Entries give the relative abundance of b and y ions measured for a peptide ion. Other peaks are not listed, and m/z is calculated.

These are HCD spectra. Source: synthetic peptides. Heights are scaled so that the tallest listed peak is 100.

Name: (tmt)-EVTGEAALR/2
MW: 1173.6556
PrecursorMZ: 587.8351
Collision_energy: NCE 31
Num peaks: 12
175.1190 100 y1
288.2030 5 y2
359.2128 54 b1
430.2773 63 y4
458.2812 27 b2
559.3289 22 b3
616.3503 32 b4
717.3890 42 y7
745.3929 69 b5
816.4301 87 b6
887.4672 77 b7
1000.5513 28 b8

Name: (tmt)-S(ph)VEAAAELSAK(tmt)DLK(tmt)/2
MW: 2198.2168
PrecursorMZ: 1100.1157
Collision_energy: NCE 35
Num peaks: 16
376.2757 100 y1
397.1686 11 b1
489.3598 99 y2
604.3867 17 y3
625.2796 13 b3
696.3167 13 b4
767.3538 24 b5
787.9796 23 y11^2+
838.3909 11 b6
902.0350 19 y13^2+
961.6447 11 y4
1032.6818 15 y5
1119.7137 34 y6
1232.7979 27 y7
1361.8405 21 y8
1503.9147 20 y10

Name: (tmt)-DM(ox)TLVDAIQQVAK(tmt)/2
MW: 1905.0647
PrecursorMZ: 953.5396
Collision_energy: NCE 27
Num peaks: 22
345.1971 38 b1
376.2757 74 y1
447.3128 71 y2
492.2325 12 b2
546.3813 24 y3
593.2802 12 b3
674.4398 27 y4
706.3643 25 b4
802.4984 40 y5
805.4327 34 b5
915.5825 16 y6
920.4597 95 b6
986.6196 100 y7
991.4968 16 b7
1101.6465 32 y8
1104.5808 21 b8
1200.7150 14 y9
1232.6394 11 b9
1313.7991 8 y10
1360.6980 8 b10
1459.7664 8 b11
1530.8035 7 b12

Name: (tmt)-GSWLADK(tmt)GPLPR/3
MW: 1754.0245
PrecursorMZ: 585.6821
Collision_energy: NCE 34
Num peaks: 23
175.1190 8 y1
272.1717 7 y2
287.1917 3 b1
374.2237 5 b2
448.7976 100 y6^2+
482.3085 3 y4
506.3111 6 y7^2+
539.3300 5 y5
541.8296 5 y8^2+
560.3030 10 b3
598.3716 3 y9^2+
608.8582 12 b7^2+
637.3689 23 b8^2+
673.3871 7 b4
685.8953 4 b9^2+
691.4113 3 y10^2+
734.9273 3 y11^2+
742.4373 28 b10^2+
744.4242 4 b5
790.9637 7 b11^2+
859.4511 30 b6
896.5879 2 y6
1082.6520 2 y8

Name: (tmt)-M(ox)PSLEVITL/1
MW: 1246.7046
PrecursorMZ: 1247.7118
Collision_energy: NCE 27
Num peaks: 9
377.2056 67 b1
474.2584 2 b2
561.2904 10 b3
674.3745 23 b4
803.4171 53 b5
871.5135 34 y8
902.4855 83 b6
1015.5695 100 b7
1116.6172 43 b8